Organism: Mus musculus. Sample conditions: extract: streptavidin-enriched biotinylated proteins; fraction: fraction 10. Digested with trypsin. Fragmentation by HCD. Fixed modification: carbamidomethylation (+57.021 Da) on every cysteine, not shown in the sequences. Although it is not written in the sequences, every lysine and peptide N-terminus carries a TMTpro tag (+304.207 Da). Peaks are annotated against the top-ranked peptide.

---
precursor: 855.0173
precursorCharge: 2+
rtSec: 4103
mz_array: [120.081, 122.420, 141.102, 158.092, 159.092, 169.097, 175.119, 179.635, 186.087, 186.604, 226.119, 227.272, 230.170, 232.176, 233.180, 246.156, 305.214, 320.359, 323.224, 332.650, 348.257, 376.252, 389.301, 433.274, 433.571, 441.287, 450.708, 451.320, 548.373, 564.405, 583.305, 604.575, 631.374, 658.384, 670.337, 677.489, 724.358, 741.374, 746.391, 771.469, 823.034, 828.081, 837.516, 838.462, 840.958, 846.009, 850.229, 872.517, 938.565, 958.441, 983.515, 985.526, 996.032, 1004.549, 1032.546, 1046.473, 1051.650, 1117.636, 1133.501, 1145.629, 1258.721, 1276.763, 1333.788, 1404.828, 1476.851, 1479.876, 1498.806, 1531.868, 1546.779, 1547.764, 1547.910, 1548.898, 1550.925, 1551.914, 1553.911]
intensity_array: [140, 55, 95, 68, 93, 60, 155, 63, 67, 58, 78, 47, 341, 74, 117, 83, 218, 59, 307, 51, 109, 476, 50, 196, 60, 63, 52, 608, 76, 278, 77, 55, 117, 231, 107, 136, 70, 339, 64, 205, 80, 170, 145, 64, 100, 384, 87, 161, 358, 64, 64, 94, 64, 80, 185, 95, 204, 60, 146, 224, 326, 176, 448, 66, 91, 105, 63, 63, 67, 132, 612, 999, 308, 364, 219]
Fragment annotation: whole tag 305.214; a1 348.257; b1 376.252; b2 433.274; y1 451.320; y2 564.405; b4 658.384; y3 677.489; b5 771.469; y4 837.516; precursor-H2O^2 846.009; b6 872.517; y5 938.565; a7 1004.549; b7 1032.546; y6 1051.650; a8 1117.636; b8 1145.629; b9 1258.721; y8 1276.763; y9 1333.788
Candidate sequences:
- AGPQLTCILK (prob. 0.99)
Modifications: only the fixed ones | Mass error: -0.1 ppm | Bond coverage: 8 of 9 | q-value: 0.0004 | Observed mass: 1708.020 Da | Cleavage: one end was not made by the enzyme | Order taken from the database: P3-Q4